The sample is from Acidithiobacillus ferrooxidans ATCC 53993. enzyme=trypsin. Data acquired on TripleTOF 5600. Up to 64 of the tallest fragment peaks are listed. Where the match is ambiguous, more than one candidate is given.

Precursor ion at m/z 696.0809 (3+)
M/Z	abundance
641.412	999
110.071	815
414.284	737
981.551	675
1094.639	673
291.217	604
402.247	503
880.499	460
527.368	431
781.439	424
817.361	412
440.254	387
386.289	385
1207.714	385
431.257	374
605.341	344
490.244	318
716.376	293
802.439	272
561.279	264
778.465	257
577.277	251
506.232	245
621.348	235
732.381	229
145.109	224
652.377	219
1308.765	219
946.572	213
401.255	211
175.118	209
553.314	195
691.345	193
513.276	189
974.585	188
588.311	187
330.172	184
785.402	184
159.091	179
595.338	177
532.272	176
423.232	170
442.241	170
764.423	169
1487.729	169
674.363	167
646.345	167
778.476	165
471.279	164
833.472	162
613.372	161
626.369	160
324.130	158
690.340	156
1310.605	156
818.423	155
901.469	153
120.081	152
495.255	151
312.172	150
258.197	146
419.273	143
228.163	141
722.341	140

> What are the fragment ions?
175.12: y1 +R; 312.17: y2 +H; 553.31: y4 +LQ; 652.38: y5 +V; 781.44: y6 +E; 880.50: y7 +V; 981.55: y8 +T; 1094.64: y9 +L; 1207.71: y10 +L; 1308.77: y11 +T; 258.20: b1 +(itraq4)-L; 414.28: b3 +GV; 527.37: b4 +I; 641.41: b5 +N; 778.47: b6 +H; 440.25: b7²⁺ +T; 431.26: b7-H2O²⁺; 974.59: b8-H2O; 386.29: a3; 110.07: Imm-H; 145.11: tag ion

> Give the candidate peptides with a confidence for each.
(itraq4)-LGVINHTLLTVEVLQHR
Assignment confidence: high

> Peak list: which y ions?
y1, y2, y4, y5, y6, y7, y8, y9, y10 and y11.

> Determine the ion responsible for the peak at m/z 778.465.
For m/z 778.465, the assignment is b6: the first 6 residues (LGVINH), charge 1+.

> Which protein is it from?
ATP-dependent dethiobiotin synthetase BioD (bioD, A0A2W1KFN9), residues 163 to 179.

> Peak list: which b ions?
b1, b3, b4, b5, b6 and b7.